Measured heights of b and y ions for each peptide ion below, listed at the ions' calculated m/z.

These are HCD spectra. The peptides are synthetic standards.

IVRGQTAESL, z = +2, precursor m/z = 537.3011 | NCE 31
132.102; 0.30 y(1)
213.160; 0.04 b(2)
219.134; 0.67 y(2)
328.198; 0.06 b(6)++
348.177; 0.02 y(3)
363.716; 0.05 b(7)++
369.261; 0.05 b(3)
426.282; 0.02 b(4)
428.238; 0.02 b(8)++
471.754; 0.03 b(9)++
554.341; 0.14 b(5)
655.389; 0.24 b(6)
726.426; 0.49 b(7)
855.468; 1.00 b(8)
861.442; 0.07 y(8)
942.500; 0.21 b(9)
960.511; 0.04 y(9)

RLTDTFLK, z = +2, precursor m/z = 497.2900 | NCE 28
147.113; 0.62 y(1)
260.197; 0.33 y(2)
407.265; 0.03 y(3)
486.267; 0.60 b(4)
508.313; 0.34 y(4)
587.315; 0.40 b(5)
734.383; 1.00 b(6)
847.467; 0.76 b(7)

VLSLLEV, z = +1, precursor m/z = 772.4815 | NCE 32
213.160; 0.66 b(2)
247.129; 0.14 y(2)
300.192; 1.00 b(3)
360.213; 0.14 y(3)
413.276; 0.90 b(4)
526.360; 0.31 b(5)
655.403; 0.12 b(6)

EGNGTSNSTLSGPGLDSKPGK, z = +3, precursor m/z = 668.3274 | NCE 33
147.113; 0.13 y(1)
187.071; 0.08 b(2)
204.134; 0.10 y(2)
258.661; 0.02 y(5)++
301.114; 0.02 b(3)
301.187; 1.00 y(3)
316.174; 0.03 y(6)++
358.136; 0.02 b(4)
372.716; 0.02 y(7)++
429.282; 0.12 y(4)
449.753; 1.00 y(9)++
478.264; 0.45 y(10)++
516.314; 0.37 y(5)
521.780; 0.30 y(11)++
578.322; 0.07 y(12)++
628.846; 0.07 y(13)++
631.341; 0.60 y(6)
672.362; 0.16 y(14)++
729.383; 0.09 y(15)++
744.425; 0.18 y(7)
772.899; 0.37 y(16)++
801.446; 0.42 y(8)
823.423; 0.07 y(17)++
848.338; 0.07 b(9)
851.934; 0.09 y(18)++
898.499; 0.64 y(9)
908.955; 0.06 y(19)++
937.466; 0.08 y(20)++
955.521; 0.52 y(10)
1042.553; 0.73 y(11)
1155.637; 0.14 y(12)
1256.684; 0.03 y(13)

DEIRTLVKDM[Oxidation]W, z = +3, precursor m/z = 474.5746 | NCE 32
205.097; 0.27 y(1)
245.077; 0.45 b(2)
257.635; 0.04 b(4)++
308.158; 0.05 b(5)++
352.133; 0.16 y(2)
467.159; 0.15 y(3)
478.282; 0.11 b(8)++
514.262; 0.24 b(4)
532.781; 0.18 y(8)++
535.796; 0.15 b(9)++
589.324; 1.00 y(9)++
595.254; 0.49 y(4)
609.313; 0.06 b(10)++
615.310; 0.51 b(5)
653.845; 0.12 y(10)++
694.323; 0.41 y(5)
728.394; 0.35 b(6)
827.462; 0.27 b(7)
955.557; 0.09 b(8)

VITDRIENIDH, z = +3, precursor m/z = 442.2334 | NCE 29
156.077; 0.36 y(1)
213.160; 0.08 b(2)
271.104; 0.14 y(2)
384.188; 0.01 y(3)
448.733; 0.06 y(7)++
498.231; 0.02 y(4)
506.246; 0.04 y(8)++
556.770; 1.00 y(9)++
613.312; 0.25 y(10)++
627.273; 0.01 y(5)